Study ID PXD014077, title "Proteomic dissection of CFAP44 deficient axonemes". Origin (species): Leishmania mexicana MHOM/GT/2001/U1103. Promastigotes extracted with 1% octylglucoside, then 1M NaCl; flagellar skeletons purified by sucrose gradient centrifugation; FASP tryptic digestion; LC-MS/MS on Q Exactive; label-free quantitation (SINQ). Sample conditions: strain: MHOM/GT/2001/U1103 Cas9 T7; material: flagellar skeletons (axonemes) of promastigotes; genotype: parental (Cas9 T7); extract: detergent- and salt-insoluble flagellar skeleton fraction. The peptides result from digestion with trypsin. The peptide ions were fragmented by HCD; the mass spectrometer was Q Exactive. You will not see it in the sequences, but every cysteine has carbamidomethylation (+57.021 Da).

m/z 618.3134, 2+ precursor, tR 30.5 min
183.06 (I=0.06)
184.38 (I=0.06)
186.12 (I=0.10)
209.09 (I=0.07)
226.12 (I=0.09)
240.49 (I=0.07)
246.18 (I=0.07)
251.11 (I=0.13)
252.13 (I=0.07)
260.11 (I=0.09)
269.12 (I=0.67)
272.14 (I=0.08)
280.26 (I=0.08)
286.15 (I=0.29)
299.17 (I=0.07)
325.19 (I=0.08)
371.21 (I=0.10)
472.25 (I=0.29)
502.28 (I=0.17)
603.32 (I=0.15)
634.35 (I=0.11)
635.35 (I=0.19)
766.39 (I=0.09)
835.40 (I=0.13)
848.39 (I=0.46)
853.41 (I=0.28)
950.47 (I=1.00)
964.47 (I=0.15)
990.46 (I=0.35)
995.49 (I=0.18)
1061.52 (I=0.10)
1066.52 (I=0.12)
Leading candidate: ERPSYTNVNR (confidence 99%)
Elemental formula: C51H82N18O18; Calculated mass: 1234.6054 Da; Backbone bonds with an ion: 7 of 9; Neutral mass: 1234.612 Da; Cleavage: one end was not made by the enzyme
Peaks accounted for:
183.06 (I=0.06) unassigned
184.38 (I=0.06) unassigned
186.12 (I=0.10) unassigned
209.09 (I=0.07) unassigned
226.12 (I=0.09) unassigned
240.49 (I=0.07) unassigned
246.18 (I=0.07) unassigned
251.11 (I=0.13) unassigned
252.13 (I=0.07) unassigned
260.11 (I=0.09) unassigned
269.12 (I=0.67) b2-17
272.14 (I=0.08) y2-17
280.26 (I=0.08) unassigned
286.15 (I=0.29) b2
299.17 (I=0.07) unassigned
325.19 (I=0.08) unassigned
371.21 (I=0.10) y3-17
472.25 (I=0.29) unassigned
502.28 (I=0.17) y4
603.32 (I=0.15) y5
634.35 (I=0.11) unassigned
635.35 (I=0.19) unassigned
766.39 (I=0.09) y6
835.40 (I=0.13) y7-18
848.39 (I=0.46) b7
853.41 (I=0.28) y7
950.47 (I=1.00) y8
964.47 (I=0.15) unassigned
990.46 (I=0.35) unassigned
995.49 (I=0.18) unassigned
1061.52 (I=0.10) b9
1066.52 (I=0.12) unassigned